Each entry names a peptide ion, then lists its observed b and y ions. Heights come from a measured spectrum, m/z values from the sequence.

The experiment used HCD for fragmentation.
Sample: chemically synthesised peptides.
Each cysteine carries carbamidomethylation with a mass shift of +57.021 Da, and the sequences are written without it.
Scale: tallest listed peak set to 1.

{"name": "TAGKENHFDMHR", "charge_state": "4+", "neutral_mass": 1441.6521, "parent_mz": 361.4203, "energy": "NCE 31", "productMz": [156.593, 173.092, 175.119, 222.113, 279.626, 281.462, 312.178, 353.160, 421.690, 424.196, 443.214, 443.218, 447.875, 478.711, 487.251, 500.728, 543.233, 558.245, 607.280, 635.791, 705.314, 842.373, 956.416, 1085.458], "h": [0.111, 0.198, 0.790, 0.312, 0.030, 0.021, 0.507, 0.180, 0.301, 0.287, 0.768, 0.768, 0.128, 0.103, 0.024, 0.054, 0.314, 1.000, 0.112, 0.196, 0.760, 0.098, 0.057, 0.026], "annotation": ["y2++", "b2+", "y1+", "y3++", "y4++", "y6+++", "y2+", "y5++", "y6++", "y10+++", "b8++", "y3+", "y11+++", "y7++", "b5+", "b9++", "y8++", "y4+", "y9++", "y10++", "y5+", "y6+", "y7+", "y8+"]}

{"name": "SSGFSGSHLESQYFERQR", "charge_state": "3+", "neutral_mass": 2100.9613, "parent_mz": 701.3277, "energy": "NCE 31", "productMz": [175.071, 175.119, 230.143, 232.093, 379.161, 557.275, 621.797, 678.339, 746.868, 790.384, 818.895, 862.411, 935.945, 964.456, 1007.972], "h": [0.158, 0.115, 0.042, 0.138, 0.039, 0.132, 0.090, 0.196, 0.251, 0.171, 0.625, 1.000, 0.216, 0.500, 0.099], "annotation": ["b2+", "y1+", "y3++", "b3+", "b4+", "y8++", "y9++", "y10++", "y11++", "y12++", "y13++", "y14++", "y15++", "y16++", "y17++"]}

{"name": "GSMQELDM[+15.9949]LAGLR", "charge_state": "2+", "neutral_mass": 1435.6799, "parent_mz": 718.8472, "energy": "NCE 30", "productMz": [145.061, 175.119, 276.101, 288.203, 345.224, 404.160, 416.262, 529.346, 533.202, 581.300, 676.381, 690.336, 791.408, 904.492, 1033.535, 1161.593], "h": [0.016, 0.321, 0.082, 0.073, 0.692, 0.077, 0.562, 0.333, 0.126, 0.025, 0.359, 0.042, 0.924, 0.890, 1.000, 0.294], "annotation": ["b2+", "y1+", "b3+", "y2+", "y3+", "b4+", "y4+", "y5+", "b5+", "y10++", "y6+", "y12++", "y7+", "y8+", "y9+", "y10+"]}

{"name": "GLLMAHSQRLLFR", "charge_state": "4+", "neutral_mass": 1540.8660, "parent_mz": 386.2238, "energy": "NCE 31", "productMz": [171.113, 175.119, 218.139, 322.187, 352.874, 376.553, 416.761, 420.233, 435.271, 457.927, 460.277, 528.807, 548.355, 564.325, 629.846], "h": [0.114, 0.223, 0.021, 0.016, 0.241, 0.120, 0.040, 0.130, 0.020, 0.040, 0.342, 0.334, 0.019, 1.000, 0.554], "annotation": ["b2+", "y1+", "y3++", "y2+", "y8+++", "y9+++", "y6++", "y10+++", "y3+", "y11+++", "y7++", "y8++", "y4+", "y9++", "y10++"]}

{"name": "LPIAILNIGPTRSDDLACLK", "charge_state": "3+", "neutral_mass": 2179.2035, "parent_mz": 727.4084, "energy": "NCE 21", "productMz": [211.144, 324.228, 395.265, 508.349, 604.349, 621.433, 638.322, 666.832, 719.376, 723.375, 735.476, 780.396, 788.938, 836.938, 893.480, 905.582, 928.999, 985.541, 1034.067], "h": [0.474, 0.274, 0.411, 0.339, 0.087, 0.130, 0.511, 0.441, 0.067, 0.180, 0.062, 0.525, 0.124, 0.838, 0.684, 0.103, 1.000, 0.832, 0.132], "annotation": ["b2+", "b3+", "b4+", "b5+", "y5+", "b6+", "y11++", "y12++", "y6+", "y13++", "b7+", "y14++", "b15++", "y15++", "y16++", "b9+", "y17++", "y18++", "y19++"]}

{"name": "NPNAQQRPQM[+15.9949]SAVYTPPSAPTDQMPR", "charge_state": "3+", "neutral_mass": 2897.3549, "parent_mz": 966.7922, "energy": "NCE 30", "productMz": [175.119, 212.103, 272.172, 326.146, 397.183, 422.703, 517.760, 525.242, 531.271, 550.264, 591.278, 598.790, 634.794, 646.298, 649.314, 653.300, 670.312, 719.846, 801.378, 809.401, 844.398, 851.902, 915.435, 1002.467, 1034.513, 1099.520, 1196.573, 1297.620, 1339.617, 1438.686, 1460.684, 1559.752, 1601.749, 1702.797], "h": [0.040, 0.117, 0.025, 0.046, 0.073, 0.016, 0.016, 0.039, 0.149, 0.101, 0.041, 1.000, 0.047, 0.026, 0.054, 0.257, 0.200, 0.200, 0.086, 0.162, 0.244, 0.050, 0.021, 0.087, 0.042, 0.284, 0.874, 0.141, 0.021, 0.055, 0.110, 0.022, 0.022, 0.059], "annotation": ["y1+", "b2+", "y2+", "b3+", "b4+", "y7++", "b9++", "b5+", "y4+", "y10++", "b10++", "y11++", "b11++", "y5+", "y12++", "b6+", "b12++", "b13++", "b14++", "b7+", "y7+", "b15++", "y8+", "y9+", "b9+", "y10+", "y11+", "y12+", "b12+", "b13+", "y13+", "y14+", "b14+", "b15+"]}